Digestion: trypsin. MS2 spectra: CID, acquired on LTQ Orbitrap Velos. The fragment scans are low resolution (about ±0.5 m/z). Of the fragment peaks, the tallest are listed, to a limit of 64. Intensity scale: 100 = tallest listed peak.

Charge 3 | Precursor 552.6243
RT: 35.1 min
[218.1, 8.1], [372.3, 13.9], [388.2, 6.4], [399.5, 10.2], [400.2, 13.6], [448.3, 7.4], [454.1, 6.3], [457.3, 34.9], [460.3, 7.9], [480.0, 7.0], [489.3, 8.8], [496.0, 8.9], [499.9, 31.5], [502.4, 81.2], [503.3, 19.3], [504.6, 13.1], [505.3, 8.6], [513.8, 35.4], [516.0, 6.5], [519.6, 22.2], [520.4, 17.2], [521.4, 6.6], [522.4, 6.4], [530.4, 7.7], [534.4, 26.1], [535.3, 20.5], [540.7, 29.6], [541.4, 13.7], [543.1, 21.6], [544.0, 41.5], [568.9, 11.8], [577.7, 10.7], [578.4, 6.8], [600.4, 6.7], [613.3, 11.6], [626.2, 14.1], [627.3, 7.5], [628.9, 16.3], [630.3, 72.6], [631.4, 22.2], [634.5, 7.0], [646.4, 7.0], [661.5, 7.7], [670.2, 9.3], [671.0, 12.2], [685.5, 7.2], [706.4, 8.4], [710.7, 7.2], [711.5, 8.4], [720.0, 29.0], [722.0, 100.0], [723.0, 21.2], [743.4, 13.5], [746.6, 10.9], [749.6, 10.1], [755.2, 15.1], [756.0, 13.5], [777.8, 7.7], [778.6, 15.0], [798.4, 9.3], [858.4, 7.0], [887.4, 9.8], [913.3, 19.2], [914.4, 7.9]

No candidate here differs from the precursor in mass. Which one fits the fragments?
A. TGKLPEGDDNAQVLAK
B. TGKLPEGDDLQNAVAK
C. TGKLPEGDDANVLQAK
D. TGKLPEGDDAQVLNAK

B, that is, TGKLPEGDDLQNAVAK. The matched b and y ions number 19 for A, 24 for B, 17 for C and 18 for D.

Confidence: confident
Peak assignments:
  502.4 y5
  630.3 y6
  513.8 b10 2+
  457.3 b9 2+
  499.9 y14 3+
  720.0 b14 2+
  631.4 y6 isotope
  503.3 y5 isotope
  913.3 b9
  628.9 y12 2+
  755.2 b15 2+
  372.3 y7 2+ or a4
  400.2 b4
  743.4 y7
  568.9 b11-H2O 2+
  613.3 y6-NH3
  746.6 b15-H2O 2+
  577.7 b11 2+
  399.5 b8 2+
  749.6 y14 2+
  798.4 b8
  670.2 b13 2+
  218.1 y2
  914.4 b9 isotope
  777.8 y15 2+
  448.3 b9-H2O 2+
  685.5 y13 2+
  858.4 y8
  516.0 y10 2+
  388.2 y4